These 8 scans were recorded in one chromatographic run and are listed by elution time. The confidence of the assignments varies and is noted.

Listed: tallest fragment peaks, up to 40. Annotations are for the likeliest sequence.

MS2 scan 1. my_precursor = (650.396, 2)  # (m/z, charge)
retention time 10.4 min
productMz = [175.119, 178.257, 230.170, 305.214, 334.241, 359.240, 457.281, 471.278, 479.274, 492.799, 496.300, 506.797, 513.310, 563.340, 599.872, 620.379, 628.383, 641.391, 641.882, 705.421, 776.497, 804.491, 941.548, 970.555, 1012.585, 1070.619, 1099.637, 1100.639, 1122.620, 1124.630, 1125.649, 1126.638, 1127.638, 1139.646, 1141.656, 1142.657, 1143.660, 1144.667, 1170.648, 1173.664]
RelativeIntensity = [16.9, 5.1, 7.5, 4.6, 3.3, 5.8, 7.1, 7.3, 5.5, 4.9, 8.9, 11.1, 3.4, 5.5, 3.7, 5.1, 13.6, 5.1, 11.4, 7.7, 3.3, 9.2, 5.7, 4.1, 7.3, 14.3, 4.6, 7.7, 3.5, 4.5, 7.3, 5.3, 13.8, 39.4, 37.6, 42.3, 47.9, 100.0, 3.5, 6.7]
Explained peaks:
y1 175.119
intact tag 305.214
y3 359.240
b6^2+ 471.278
y4-17 479.274
y4 496.300
b7^2+ 506.797
b8^2+ 563.340
y8^2+ 599.872
precursor-18^2+ 641.391
precursor-17^2+ 641.882
b4 705.421
a5 776.497
b5 804.491
b6 941.548
b7 1012.585
Best hit: TGNK[TMTpro]VHAIR
Confidence: firm
Competing matches: none close
PTMs: a TMTpro tag on K4
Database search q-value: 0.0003
Protein: 2,4-dienoyl-CoA reductase [(3E)-enoyl-CoA-producing], mitochondrial (Decr1, Q9CQ62)

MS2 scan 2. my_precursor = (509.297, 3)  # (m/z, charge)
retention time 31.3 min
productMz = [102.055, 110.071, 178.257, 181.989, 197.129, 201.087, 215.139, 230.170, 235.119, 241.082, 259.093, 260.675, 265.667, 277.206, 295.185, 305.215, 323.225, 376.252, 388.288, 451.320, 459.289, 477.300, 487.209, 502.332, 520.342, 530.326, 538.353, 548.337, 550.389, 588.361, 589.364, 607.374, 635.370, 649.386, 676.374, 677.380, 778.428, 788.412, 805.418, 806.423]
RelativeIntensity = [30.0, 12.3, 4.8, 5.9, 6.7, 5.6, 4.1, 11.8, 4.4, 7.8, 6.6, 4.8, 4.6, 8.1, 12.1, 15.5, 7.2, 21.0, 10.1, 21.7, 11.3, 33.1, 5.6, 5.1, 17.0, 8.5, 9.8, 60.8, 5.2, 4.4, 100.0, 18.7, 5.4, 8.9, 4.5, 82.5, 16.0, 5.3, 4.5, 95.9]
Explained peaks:
Imm-E 102.055
AE internal 201.087
EE-18 internal 241.082
EE internal 259.093
y2^2+ 260.675
y3-18^2+ 295.185
intact tag 305.215
b1 376.252
y1 451.320
b2-18 459.289
b2 477.300
y2-18 502.332
y2 520.342
b3-18 530.326
b3 548.337
y3-18 589.364
y3 607.374
a4 649.386
b4 677.380
a5 778.428
b5-18 788.412
b5 806.423
Best hit: [TMTpro]-ATAEEISS[Dehydrated]K[TMTpro]
Confidence: fair
Competing matches: [TMTpro]-ATAEEIS[Dehydrated]SK[TMTpro] - speculative
Same sequence; the site is what is uncertain.
Protein: 2,4-dienoyl-CoA reductase [(3E)-enoyl-CoA-producing], mitochondrial (Decr1, Q9CQ62)

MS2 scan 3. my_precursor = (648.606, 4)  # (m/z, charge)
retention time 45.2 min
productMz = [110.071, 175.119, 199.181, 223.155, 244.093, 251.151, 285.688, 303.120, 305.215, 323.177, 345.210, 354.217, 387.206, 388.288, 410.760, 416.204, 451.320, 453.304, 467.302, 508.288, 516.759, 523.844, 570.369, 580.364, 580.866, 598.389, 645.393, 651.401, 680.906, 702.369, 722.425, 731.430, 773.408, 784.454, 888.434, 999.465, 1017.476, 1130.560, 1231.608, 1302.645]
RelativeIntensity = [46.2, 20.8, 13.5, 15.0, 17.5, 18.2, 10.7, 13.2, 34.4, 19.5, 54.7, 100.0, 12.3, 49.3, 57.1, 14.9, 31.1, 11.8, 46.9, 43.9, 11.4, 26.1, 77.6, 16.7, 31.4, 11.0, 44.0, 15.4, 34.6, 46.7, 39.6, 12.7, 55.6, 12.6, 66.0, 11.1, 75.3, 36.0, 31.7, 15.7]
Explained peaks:
Imm-H 110.071
y1 175.119
HL-28 internal 223.155
NE internal 244.093
HL internal 251.151
b2^2+ 285.688
intact tag 305.215
y5^2+ 323.177
b3-18^2+ 345.210
b3^2+ 354.217
y7^2+ 387.206
b4^2+ 410.760
b5^2+ 467.302
y4 508.288
b6^2+ 523.844
b2 570.369
b7^2+ 580.866
b8^2+ 645.393
b9^2+ 680.906
y6 702.369
b10-18^2+ 722.425
b10^2+ 731.430
y7 773.408
y8 888.434
y9-18 999.465
y9 1017.476
y10 1130.560
y11 1231.608
y12 1302.645
Best hit: [TMTpro]-KHHLIINEATLEDAGHYAVR
Confidence: fair
Competing matches: K[TMTpro]HHLIINEATLEDAGHYAVR - speculative
Same sequence; the site is what is uncertain.
Protein: Myosin-binding protein C, cardiac-type (Mybpc3, O70468)

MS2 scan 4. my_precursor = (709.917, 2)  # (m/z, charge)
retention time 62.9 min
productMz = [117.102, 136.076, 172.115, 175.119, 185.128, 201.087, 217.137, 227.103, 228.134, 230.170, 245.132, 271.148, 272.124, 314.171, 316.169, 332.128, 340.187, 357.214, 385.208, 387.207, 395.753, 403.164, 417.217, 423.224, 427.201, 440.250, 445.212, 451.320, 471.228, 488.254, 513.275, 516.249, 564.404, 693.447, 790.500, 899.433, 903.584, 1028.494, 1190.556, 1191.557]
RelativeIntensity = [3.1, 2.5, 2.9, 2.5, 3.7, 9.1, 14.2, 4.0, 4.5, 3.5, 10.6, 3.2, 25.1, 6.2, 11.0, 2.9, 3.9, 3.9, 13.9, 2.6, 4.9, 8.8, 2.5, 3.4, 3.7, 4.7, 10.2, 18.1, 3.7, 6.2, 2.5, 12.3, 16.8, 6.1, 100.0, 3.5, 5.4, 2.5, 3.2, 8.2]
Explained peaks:
IA internal 185.128
AE internal 201.087
a2 217.137
PE internal 227.103
b2 245.132
AEA internal 272.124
IAE internal 314.171
b3 316.169
IPE internal 340.187
IAEA internal 385.208
a4 417.217
b4-18 427.201
b4 445.212
y1 451.320
a5 488.254
b5 516.249
y2 564.404
y3 693.447
y4 790.500
y5 903.584
Best hit: MIAEAIPELK[TMTpro]
Confidence: firm
Competing matches: none close
PTMs: a TMTpro tag on K10
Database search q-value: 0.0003
Protein: Malate dehydrogenase, mitochondrial (Mdh2, P08249)

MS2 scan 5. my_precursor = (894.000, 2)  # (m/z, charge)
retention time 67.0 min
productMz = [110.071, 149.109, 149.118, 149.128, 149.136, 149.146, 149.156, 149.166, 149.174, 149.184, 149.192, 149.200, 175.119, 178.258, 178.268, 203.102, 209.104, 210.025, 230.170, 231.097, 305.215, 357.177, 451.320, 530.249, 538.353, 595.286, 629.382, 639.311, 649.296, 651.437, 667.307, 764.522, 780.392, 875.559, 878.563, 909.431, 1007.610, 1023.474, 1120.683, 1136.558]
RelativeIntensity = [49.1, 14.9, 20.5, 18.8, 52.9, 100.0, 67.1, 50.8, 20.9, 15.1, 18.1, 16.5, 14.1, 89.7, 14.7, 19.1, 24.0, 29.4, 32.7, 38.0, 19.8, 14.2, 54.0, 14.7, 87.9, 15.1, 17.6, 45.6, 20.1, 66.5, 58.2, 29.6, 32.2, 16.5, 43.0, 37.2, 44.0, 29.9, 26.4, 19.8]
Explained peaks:
Imm-H 110.071
a2 203.102
AH internal 209.104
b2 231.097
intact tag 305.215
LEN internal 357.177
y1 451.320
b5 530.249
y2 538.353
y8^2+ 629.382
a6 639.311
b6-18 649.296
y3 651.437
b6 667.307
y4 764.522
b7 780.392
y5 878.563
b8 909.431
y6 1007.610
b9 1023.474
y7 1120.683
b10 1136.558
Best hit: TELDAHLENLLSK[TMTpro]
Confidence: firm
Competing matches: none close
PTMs: a TMTpro tag on K13
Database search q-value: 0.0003
Protein: Endophilin-B1 (Sh3glb1, Q9JK48)

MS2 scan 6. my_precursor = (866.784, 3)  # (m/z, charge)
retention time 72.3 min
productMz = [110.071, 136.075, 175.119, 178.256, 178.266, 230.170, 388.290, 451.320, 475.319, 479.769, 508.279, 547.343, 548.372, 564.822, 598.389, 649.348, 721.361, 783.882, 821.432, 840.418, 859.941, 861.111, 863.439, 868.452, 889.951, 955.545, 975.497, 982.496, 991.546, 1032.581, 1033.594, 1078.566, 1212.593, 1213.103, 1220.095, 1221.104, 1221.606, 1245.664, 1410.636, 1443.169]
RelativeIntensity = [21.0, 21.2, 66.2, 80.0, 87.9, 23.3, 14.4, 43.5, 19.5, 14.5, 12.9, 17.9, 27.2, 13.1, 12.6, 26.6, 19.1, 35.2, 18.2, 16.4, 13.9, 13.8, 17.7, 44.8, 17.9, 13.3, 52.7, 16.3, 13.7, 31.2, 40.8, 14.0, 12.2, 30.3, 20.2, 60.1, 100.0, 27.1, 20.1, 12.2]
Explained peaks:
Imm-Y 136.075
y1 175.119
y10-17^2+ 508.279
b4 649.348
y7 721.361
b12^2+ 783.882
b13^2+ 840.418
y16-17^2+ 859.941
precursor-17^3+ 861.111
b6 863.439
y16^2+ 868.452
b14^2+ 889.951
y18^2+ 975.497
y10 1032.581
b21^2+ 1212.593
b21^2+ iso1 1213.103
Best hit: [TMTpro]-GATDVDRN[Deamidated]GYPDLVVGAFGVDR
Confidence: tentative
Competing matches: none close

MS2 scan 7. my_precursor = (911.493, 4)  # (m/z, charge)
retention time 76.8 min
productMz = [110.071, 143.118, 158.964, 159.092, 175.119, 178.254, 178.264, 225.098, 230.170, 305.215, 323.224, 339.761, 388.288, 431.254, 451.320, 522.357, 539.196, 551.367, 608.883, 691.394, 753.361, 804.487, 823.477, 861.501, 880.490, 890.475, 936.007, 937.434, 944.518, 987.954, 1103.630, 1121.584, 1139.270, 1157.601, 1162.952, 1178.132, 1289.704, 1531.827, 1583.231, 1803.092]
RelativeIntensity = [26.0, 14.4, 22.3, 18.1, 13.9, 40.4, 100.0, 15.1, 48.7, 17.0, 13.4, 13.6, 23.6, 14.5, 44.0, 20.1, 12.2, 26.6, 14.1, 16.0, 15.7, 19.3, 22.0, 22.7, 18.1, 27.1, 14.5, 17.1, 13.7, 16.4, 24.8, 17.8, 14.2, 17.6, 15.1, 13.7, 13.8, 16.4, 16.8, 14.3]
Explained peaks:
Imm-H 110.071
a2 143.118
Imm-W 159.092
intact tag 305.215
b5^2+ 431.254
y1 451.320
y2 522.357
y4^2+ 551.367
y5^2+ 608.883
EEK[TMTpro] internal 691.394
b5 861.501
y10^2+ 880.490
y11-17^2+ 936.007
y11^2+ 944.518
b7 1103.630
b8 1289.704
b10 1531.827
Best hit: AVEEK[TMTpro]IEWLESHQDADIEDFK[TMTpro]AK[TMTpro]
Confidence: firm
Competing matches: none close
PTMs: a TMTpro tag on K5, a TMTpro tag on K21 and a TMTpro tag on K23
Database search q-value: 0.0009
Protein: Endoplasmic reticulum chaperone BiP (Hspa5, P20029)

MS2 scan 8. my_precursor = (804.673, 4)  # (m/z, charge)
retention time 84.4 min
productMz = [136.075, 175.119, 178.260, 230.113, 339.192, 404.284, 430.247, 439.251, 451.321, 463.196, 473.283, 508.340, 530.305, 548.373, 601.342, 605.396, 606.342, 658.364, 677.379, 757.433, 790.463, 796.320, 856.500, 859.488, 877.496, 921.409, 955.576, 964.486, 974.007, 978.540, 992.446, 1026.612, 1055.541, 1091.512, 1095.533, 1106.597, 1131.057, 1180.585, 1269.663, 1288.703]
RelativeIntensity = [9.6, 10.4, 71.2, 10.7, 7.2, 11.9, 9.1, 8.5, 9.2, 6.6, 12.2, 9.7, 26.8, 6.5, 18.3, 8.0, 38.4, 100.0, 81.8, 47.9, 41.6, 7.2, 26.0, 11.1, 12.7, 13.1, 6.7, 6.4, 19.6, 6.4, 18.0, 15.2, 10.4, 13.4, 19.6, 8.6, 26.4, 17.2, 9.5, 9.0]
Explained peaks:
Imm-Y 136.075
y1 175.119
TQ internal 230.113
b1 404.284
VD[Dehydrated]HE internal 463.196
y5 473.283
y6 530.305
y7 601.342
b3 606.342
y8 658.364
b4 677.379
y9 757.433
b5 790.463
y10 856.500
b6-18 859.488
b6 877.496
y11 955.576
b15^2+ 964.486
y20^2+ 974.007
b7 978.540
y12 1026.612
y21^2+ 1055.541
b17^2+ 1095.533
b8 1106.597
b18^2+ 1131.057
b19^2+ 1180.585
b9 1269.663
y14 1288.703
Best hit: [TMTpro]-VSDAISTQYPVVD[Dehydrated]HEFDAVVVGAGGAGLR
Confidence: tentative
Competing matches: [TMTpro]-VSDAISTQYPVVDHE[Dehydrated]FDAVVVGAGGAGLR - speculative
Same sequence; the site is what is uncertain.
Protein: Succinate dehydrogenase [ubiquinone] flavoprotein subunit, mitochondrial (Sdha, Q8K2B3)

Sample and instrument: Species sampled: Mus musculus. Recorded for this sample: material: heart. Digestion was done with trypsin. Precursors were fragmented using HCD; instrument: Orbitrap Fusion Lumos.